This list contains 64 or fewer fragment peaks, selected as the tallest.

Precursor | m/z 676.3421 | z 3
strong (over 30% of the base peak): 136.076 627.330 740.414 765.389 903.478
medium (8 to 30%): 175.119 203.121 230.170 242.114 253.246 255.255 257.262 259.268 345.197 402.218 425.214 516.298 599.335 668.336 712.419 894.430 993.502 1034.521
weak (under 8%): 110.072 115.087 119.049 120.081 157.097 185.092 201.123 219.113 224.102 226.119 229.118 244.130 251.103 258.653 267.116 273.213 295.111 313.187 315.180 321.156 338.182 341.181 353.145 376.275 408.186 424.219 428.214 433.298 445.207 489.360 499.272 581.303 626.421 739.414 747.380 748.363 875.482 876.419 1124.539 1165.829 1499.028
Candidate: [TMT6plex]-DGPQLYMVEPSGVSYR
Reliability: 99%
PTMs: a TMT 6/10/11-plex tag on the N-terminus
Formula: C87[13C]4H140N21[15N]O28S
Calculated monoisotopic mass: 2026.0033 Da
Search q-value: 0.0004
Protein: Proteasome subunit alpha type (KIW84_012258, A0A9D5BHA0)
Position in protein: 167-182
Protein's organism: Pisum sativum
Order taken from the database: G12-V13
Assignments:
y1 175.119
y2 338.182
y3 425.214
y5 581.303
y6 668.336
y7 765.389
y8 894.430
y9 993.502
y10 1124.539
b1 345.197
b2 402.218
b3 499.272
b4 627.330
b5 740.414
b6 903.478
b7 1034.521
y2-NH3 321.156
y3-NH3 408.186
y7-H2O 747.380
y7-NH3 748.363
y8-H2O 876.419
a4 599.335
a5 712.419
a6 875.482
int. GV 157.097
int. PS 185.092
int. VE-CO 201.123
int. PSG-H2O 224.102
int. PQ 226.119
int. VE 229.118
int. PSG 242.114
int. SGV 244.130
int. SY 251.103
int. YM-CO 267.116
int. YM 295.111
int. PSGV 341.181
int. PSGVS 428.214
immonium Y 136.076
whole tag 230.170

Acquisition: Organism(s): Lathyrus oleraceus subsp. oleraceus. The sample: material: seed protein isolate. For digestion, trypsin was used. Acquisition was done on Q Exactive.